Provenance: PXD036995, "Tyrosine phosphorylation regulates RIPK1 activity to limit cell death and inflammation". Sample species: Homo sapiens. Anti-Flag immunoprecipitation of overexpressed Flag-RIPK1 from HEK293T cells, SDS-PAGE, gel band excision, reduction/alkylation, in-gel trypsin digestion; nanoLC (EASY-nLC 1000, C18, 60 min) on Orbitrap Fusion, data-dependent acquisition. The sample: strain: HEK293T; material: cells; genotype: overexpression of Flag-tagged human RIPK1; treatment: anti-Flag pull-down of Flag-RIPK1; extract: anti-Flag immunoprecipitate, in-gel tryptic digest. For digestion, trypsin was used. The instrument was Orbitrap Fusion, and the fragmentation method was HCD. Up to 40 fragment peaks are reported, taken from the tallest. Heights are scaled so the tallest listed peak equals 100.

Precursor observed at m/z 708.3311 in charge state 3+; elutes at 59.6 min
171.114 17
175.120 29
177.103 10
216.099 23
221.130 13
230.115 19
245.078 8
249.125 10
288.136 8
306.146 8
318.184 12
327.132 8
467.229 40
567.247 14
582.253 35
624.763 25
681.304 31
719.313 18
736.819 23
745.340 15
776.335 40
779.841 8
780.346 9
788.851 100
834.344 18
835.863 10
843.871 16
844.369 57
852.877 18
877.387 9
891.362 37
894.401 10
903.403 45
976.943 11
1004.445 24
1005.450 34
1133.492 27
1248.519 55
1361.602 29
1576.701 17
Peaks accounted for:
b2	171.114
y1	175.120
int(QS)	216.099
int(FT-CO)	221.130
int(TQ)	230.115
int(DE)	245.078
int(FT)	249.125
int(GFT-H2O)	288.136
int(GFT)	306.146
b3	318.184
y3	467.229
y8++	567.247
y4	582.253
y9++	624.763
y10++	681.304
y11-NH3++	736.819
y11++	745.340
y5	776.335
y12-H2O++	779.841
y12-NH3++	780.346
y12++	788.851
y13-H2O++	843.871
y13-NH3++	844.369
y13++	852.877
y6	891.362
y14-H2O++	894.401
y14++	903.403
y15++	976.943
y7	1004.445
y16++	1005.450
y8	1133.492
y9	1248.519
y10	1361.602
y12	1576.701
Sequence: LGFTQSQIDEIDH(cam)DYER
Assignment confidence: 0.65
Alternative assignments: LGFTQSQIDEID(cam)HDYER, probability 0.05
Precursor neutral mass: 2121.971 Da